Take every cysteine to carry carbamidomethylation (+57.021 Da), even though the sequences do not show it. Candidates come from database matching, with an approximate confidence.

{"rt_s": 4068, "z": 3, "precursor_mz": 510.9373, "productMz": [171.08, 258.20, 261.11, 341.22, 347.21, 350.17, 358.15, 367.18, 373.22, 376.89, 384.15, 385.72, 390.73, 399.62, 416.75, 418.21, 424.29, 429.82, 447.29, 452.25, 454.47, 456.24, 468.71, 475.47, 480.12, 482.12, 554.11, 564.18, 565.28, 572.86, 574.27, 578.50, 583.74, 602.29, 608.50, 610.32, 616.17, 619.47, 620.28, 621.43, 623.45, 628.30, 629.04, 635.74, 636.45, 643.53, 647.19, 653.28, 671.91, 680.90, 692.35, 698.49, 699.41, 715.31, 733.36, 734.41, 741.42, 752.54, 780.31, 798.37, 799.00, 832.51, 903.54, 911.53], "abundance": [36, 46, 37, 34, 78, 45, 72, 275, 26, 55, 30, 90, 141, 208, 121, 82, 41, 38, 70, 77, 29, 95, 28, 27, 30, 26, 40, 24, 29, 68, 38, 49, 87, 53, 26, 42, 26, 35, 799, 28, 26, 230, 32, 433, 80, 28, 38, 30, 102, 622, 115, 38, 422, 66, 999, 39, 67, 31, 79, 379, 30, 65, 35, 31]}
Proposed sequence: GLS[Formyl]TLQAVLDSAAEK (confidence 0.75); else GLST[Formyl]LQAVLDSAAEK (confidence 0.10); else [Formyl]-GLSTLQAVLDSAAEK (confidence 0.05)
Same sequence; the site is what is uncertain.
Neutral mass: 1529.790 Da
Fragment matches for the first candidate: 347.21 -> y3 +AEK | 418.21 -> y4 +A | 620.28 -> y6 +DS | 733.36 -> y7 +L | 367.18 -> y7++ | 832.51 -> y8 +V | 416.75 -> y8++ | 903.54 -> y9 +A | 452.25 -> y9++ | 572.86 -> y11++ +LQ | 623.45 -> y12++ +T | 680.90 -> y13++ +S[Formyl] | 171.08 -> b2 +GL | 628.30 -> b6 | 699.41 -> b7 +A | 350.17 -> b7++ | 798.37 -> b8 +V | 399.62 -> b8++ | 911.53 -> b9 +L | 456.24 -> b9++ | 602.29 -> y6-H2O | 671.91 -> y13-H2O++ | 610.32 -> b6-H2O | 390.73 -> b8-H2O++ | 583.74 -> b12-H2O++ | 621.43 -> y6 13C | 734.41 -> y7 13C

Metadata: Species listed for the study: Mus musculus and Rattus norvegicus. Recorded for this sample: method: Orbitrap Elite, nanoLC-MS/MS, CID top-10, positive; genotype: Noelin-1/2/3 triple knockout; treatment: affinity purification with anti-GluA1-4 antibody mix. Digestion enzyme: trypsin. Fragmentation was carried out by CID. MS2 resolution: low (0.5 m/z tolerance).